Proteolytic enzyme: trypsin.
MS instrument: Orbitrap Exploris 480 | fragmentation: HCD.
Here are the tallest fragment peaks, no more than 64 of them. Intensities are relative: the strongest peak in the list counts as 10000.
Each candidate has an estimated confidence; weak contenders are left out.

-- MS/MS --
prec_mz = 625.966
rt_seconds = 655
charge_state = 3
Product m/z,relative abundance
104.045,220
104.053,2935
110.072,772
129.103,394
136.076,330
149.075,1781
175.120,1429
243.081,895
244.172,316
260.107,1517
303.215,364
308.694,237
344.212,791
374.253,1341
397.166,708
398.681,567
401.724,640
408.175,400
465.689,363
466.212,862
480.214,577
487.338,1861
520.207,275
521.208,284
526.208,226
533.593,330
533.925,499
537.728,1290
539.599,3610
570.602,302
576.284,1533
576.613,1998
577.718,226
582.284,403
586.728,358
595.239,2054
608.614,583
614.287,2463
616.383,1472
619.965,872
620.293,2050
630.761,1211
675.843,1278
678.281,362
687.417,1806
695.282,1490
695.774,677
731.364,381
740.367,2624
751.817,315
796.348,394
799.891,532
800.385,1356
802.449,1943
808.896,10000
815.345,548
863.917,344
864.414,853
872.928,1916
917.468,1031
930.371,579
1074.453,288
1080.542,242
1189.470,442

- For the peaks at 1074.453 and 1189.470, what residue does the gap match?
  Gap: 115.017 | Match: aspartate (D) | Residue mass: 115.027

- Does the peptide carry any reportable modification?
  None.

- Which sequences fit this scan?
  MQHERNYDDAELAKR - high, 99%

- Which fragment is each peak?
  * 175.120 = y1
* 303.215 = y2
* 374.253 = y3
* 487.338 = y4
* 244.172 = y4(2+)
* 616.383 = y5
* 308.694 = y5(2+)
* 687.417 = y6
* 344.212 = y6(2+)
* 802.449 = y7
* 401.724 = y7(2+)
* 917.468 = y8
* 1080.542 = y9
* 675.843 = y11(2+)
* 740.367 = y12(2+)
* 808.896 = y13(2+)
* 539.599 = y13(3+)
* 872.928 = y14(2+)
* 582.284 = y14(3+)
* 260.107 = b2
* 397.166 = b3
* 526.208 = b4
* 796.348 = b6
* 398.681 = b6(2+)
* 480.214 = b7(2+)
* 1074.453 = b8
* 537.728 = b8(2+)
* 1189.470 = b9
* 595.239 = b9(2+)
* 630.761 = b10(2+)
* 695.282 = b11(2+)
* 751.817 = b12(2+)
* 731.364 = y12-H2O(2+)
* 799.891 = y13-H2O(2+)
* 800.385 = y13-NH3(2+)
* 863.917 = y14-H2O(2+)
* 864.414 = y14-NH3(2+)
* 243.081 = b2-NH3
* 586.728 = b9-NH3(2+)
* 619.965 = parent-H2O(3+)
* 620.293 = parent-NH3(3+)
* 104.053 = imm(M)
* 110.072 = imm(H)
* 136.076 = imm(Y)